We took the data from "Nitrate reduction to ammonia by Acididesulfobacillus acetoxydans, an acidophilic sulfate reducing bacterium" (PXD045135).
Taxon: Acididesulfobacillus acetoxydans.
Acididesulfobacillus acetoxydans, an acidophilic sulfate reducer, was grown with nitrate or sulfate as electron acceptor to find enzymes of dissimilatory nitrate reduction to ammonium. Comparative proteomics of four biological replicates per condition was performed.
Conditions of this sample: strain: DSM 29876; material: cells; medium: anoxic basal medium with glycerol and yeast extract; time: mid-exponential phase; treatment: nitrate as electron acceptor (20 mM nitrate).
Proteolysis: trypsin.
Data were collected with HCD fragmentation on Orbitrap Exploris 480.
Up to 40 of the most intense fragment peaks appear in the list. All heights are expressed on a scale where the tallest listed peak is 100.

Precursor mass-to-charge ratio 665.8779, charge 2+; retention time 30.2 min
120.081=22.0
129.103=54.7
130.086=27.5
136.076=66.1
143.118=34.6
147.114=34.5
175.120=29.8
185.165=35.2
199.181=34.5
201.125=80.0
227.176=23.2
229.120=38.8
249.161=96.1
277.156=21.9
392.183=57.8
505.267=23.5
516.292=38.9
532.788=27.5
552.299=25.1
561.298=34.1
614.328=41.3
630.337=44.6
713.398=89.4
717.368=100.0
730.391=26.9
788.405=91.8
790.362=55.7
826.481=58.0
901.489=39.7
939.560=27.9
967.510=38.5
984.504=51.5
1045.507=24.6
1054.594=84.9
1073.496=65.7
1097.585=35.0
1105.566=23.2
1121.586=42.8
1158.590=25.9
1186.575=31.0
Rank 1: YIDLIVNPEVR
Confidence in the match: confident
Molecular formula: C61H99N15O18; Calculated mass: 1329.7293 Da; Precursor error: +9.0 ppm; Bond coverage: 6 of 10; Order not shown by the fragments: Y1-I2, N7-V10
Fragment matches:
- y_1, 175.120
- y_5, 614.328
- y_6, 713.398
- y_7, 826.481
- y_8, 939.560
- y_9, 1054.594
- b_2, 277.156
- b_3, 392.183
- b_4, 505.267
- a_2, 249.161
- Imm-Y, 136.076